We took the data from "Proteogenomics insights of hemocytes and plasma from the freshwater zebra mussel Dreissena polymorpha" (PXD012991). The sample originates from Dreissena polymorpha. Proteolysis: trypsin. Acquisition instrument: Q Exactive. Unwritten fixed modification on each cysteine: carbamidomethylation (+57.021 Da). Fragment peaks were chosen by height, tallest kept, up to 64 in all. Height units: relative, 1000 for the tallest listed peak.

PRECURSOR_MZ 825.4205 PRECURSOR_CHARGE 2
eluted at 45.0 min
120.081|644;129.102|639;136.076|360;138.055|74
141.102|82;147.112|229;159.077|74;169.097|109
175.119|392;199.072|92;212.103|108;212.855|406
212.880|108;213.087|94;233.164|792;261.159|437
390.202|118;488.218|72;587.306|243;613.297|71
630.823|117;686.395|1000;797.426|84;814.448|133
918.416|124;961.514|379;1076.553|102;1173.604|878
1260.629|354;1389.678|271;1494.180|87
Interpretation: FLESPDFQPNTAKR 0.99
Mods: none
Molecular formula: C74H112N20O23
Precursor mass error: +3.3 ppm
Share of listed intensity explained: 71%
Source protein: Serine/threonine protein phosphatase 2A regulatory subunit (DPMN_096078, A0A9D4L8K3)
Residues: 204-217
Species: Dreissena polymorpha
Precursor neutral mass: 1648.826 Da
Fragment ions: 120.08: Imm-F, 175.12: y1, 212.10: internal-PN, 213.09: internal-PD, 233.16: a2, 261.16: b2, 390.20: b3, 587.31: y10++, 630.82: y11++, 686.40: y6, 797.43: y7-NH3, 814.45: y7, 961.51: y8, 1076.55: y9, 1173.60: y10, 1260.63: y11, 1389.68: y12